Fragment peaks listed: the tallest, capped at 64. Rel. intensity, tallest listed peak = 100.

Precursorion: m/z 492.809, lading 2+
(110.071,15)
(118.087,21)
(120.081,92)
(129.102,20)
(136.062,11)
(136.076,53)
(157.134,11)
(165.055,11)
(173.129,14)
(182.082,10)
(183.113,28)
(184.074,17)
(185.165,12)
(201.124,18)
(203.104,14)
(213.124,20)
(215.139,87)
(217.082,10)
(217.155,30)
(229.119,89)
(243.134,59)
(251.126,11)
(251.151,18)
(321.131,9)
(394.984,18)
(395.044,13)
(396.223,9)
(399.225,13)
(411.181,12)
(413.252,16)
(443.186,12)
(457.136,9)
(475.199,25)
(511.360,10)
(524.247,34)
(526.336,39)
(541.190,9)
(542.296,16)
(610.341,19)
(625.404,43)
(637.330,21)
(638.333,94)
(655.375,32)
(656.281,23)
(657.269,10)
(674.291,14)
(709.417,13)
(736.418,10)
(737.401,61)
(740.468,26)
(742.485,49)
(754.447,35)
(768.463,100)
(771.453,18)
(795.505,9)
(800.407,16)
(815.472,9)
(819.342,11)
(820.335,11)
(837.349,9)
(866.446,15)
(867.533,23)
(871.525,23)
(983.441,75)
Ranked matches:
#1 IENGKLIVV 0.70
#2 LDKGQIIVV 0.25
Annotation, taking the likeliest candidate: y1 = 118.087 | y2 = 217.155 | y7 = 742.485 | y8 = 871.525 | b2 = 243.134 | b5 = 542.296 | b6 = 655.375 | b7 = 768.463 | b8 = 867.533 | a2 = 215.139 | a7 = 740.468 | int(NGKL) = 413.252

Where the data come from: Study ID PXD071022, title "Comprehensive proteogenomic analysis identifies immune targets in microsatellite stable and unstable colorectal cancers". Source organism: Homo sapiens. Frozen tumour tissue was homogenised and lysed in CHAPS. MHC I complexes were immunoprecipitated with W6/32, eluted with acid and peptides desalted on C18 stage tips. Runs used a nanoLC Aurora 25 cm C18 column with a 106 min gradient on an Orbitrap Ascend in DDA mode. The sample: material: primary tumor tissue (large intestine); clinical group: mucinous adenocarcinoma; extract: HLA class I peptides (W6/32 immunoprecipitation). Protease treatment was omitted before the peptides were measured. Measured on Orbitrap Ascend.